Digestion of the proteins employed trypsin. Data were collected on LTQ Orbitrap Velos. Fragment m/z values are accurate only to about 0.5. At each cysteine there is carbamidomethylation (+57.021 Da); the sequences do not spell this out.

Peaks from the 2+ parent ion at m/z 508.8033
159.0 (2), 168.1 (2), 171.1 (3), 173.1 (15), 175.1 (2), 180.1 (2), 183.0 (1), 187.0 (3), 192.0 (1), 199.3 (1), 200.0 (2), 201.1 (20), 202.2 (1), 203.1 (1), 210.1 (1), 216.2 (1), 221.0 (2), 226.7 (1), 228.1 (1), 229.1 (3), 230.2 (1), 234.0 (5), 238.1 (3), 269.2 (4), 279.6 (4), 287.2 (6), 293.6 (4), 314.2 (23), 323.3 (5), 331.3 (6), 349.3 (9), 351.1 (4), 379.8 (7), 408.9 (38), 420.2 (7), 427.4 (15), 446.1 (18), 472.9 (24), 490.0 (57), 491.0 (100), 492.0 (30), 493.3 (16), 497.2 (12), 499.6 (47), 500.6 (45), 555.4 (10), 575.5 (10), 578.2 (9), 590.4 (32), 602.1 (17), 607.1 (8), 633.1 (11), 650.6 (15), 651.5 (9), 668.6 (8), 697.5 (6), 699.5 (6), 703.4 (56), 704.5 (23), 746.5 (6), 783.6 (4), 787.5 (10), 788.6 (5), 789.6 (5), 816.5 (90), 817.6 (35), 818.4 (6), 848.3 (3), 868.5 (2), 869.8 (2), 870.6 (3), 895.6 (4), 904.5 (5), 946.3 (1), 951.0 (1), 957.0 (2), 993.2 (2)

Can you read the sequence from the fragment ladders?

The precursor is at m/z 508.8033, its charge is 2+, and its neutral mass is 1015.592 Da.

y series, reading in from the C-terminus, initial value water plus a proton (19.018):
y2 234.0: +215.0 = a gap, perhaps K/Q + S, or N + T
y3 349.3: +115.3 = D
y5 590.4: +241.1 = a gap, perhaps K/Q + L/I
y6 703.4: +113.0 = L/I
y7 816.5: +113.1 = L/I
Subtract the last y ion from the whole peptide (MH+): 200.1 = a gap, perhaps A + E, or L/I + S, or T + V

Here is the b series, read from the N-terminus and starting from a proton (1.007):
b2 201.1: +200.1 = a gap, perhaps A + E, or L/I + S, or T + V
b3 314.2: +113.1 = L/I
b4 427.4: +113.2 = L/I
b5 555.4: +128.0 = K/Q
b6 668.6: +113.2 = L/I
b7 783.6: +115.0 = D
b8 870.6: +87.0 = S
MH+ less water exceeds the last b ion by 128.0, corresponding to K/Q

From these steps alone: [200.1]LL(K/Q)LDS(K/Q). I and L are not distinguished.

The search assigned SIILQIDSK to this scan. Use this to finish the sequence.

SI accounts for the 200.1 gap (calc. 200.116).
The whole peptide comes to 1015.591 Da, against 1015.592 measured.

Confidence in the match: high
Peak identities: [(234.0, "y2 +SK"), (349.3, "y3 +D"), (590.4, "y5 +QI"), (703.4, "y6 +L"), (816.5, "y7 +I"), (408.9, "y7++"), (201.1, "b2 +SI"), (314.2, "b3 +I"), (427.4, "b4 +L"), (555.4, "b5 +Q"), (668.6, "b6 +I"), (783.6, "b7 +D"), (870.6, "b8 +S"), (331.3, "y3-H2O"), (173.1, "a2"), (499.6, "precursor-H2O++"), (704.5, "y6 isotope"), (817.6, "y7 isotope")]